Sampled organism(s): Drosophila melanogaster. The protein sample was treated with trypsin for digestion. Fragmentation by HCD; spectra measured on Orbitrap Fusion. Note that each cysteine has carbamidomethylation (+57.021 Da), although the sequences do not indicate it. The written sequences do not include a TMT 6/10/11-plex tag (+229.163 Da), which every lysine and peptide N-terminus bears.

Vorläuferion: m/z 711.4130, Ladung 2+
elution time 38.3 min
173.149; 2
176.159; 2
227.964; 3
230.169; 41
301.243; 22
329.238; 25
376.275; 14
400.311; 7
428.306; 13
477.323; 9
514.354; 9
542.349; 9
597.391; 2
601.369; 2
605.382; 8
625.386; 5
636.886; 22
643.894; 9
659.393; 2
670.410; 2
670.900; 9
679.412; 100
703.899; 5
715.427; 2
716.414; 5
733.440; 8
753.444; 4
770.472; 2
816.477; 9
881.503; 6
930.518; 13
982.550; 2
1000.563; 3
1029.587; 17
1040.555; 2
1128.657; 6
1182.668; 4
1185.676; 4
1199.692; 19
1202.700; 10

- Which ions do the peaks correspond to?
  230.169: intact tag, 301.243: a1, 329.238: b1, 376.275: y1, 400.311: a2, 428.306: b2, 477.323: y2, 514.354: a3, 542.349: b3, 605.382: y3, 625.386: b4-64, 679.412: parent-64(2+), 715.427: y4-18, 716.414: y4-17, 733.440: y4, 753.444: b5-64, 816.477: y5-64, 881.503: b6-64, 930.518: y6-64, 982.550: b7-64, 1029.587: y7-64

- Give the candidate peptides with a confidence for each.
    VVNM[+15.9949]QQTK (99%)

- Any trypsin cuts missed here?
  Count: 0.

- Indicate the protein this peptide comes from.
  Zormin, isoform J (zormin, M9PBJ1), residues 3147 to 3154; number of other genes with the same peptide: 1.

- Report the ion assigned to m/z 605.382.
  Identity of m/z 605.382: y3 - the last 3 residues (QTK), charge 1+.